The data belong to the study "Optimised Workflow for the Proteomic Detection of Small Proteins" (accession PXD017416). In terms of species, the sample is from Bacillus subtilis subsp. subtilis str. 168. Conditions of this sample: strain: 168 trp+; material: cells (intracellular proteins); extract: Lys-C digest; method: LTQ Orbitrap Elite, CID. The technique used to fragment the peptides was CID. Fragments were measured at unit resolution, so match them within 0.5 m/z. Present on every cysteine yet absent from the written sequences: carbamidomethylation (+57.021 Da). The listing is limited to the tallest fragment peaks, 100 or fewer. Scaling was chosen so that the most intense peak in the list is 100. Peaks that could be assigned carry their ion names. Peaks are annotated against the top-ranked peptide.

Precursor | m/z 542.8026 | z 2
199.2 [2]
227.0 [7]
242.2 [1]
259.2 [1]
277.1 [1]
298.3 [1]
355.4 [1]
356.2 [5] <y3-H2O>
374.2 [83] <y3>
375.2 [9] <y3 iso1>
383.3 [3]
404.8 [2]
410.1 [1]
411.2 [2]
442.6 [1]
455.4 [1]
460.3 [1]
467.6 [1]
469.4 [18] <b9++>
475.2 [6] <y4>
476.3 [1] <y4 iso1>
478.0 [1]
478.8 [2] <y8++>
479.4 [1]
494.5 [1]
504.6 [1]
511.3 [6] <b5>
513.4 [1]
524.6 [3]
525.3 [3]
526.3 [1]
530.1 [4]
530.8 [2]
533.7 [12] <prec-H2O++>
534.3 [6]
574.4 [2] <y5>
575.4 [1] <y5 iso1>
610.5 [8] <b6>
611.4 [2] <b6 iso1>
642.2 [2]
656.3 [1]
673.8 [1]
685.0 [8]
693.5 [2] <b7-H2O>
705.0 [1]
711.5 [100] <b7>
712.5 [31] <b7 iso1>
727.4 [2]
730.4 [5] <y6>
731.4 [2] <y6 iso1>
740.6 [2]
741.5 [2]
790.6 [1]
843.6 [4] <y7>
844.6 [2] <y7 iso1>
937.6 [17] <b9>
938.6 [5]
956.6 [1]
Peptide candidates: {"AGLIRVTPEE": 0.99}
Modifications: none | Calculated mass: 1083.5924 Da | Share of listed intensity explained: 80% | Protein: Protein YukE (yukE, C0SP85) | Protein positions: 2-11 | Organism: Bacillus subtilis | Observed mass: 1083.591 Da | Termini: one end was not made by the enzyme | Order not fixed by the main ion series: A1-G2, P8-E9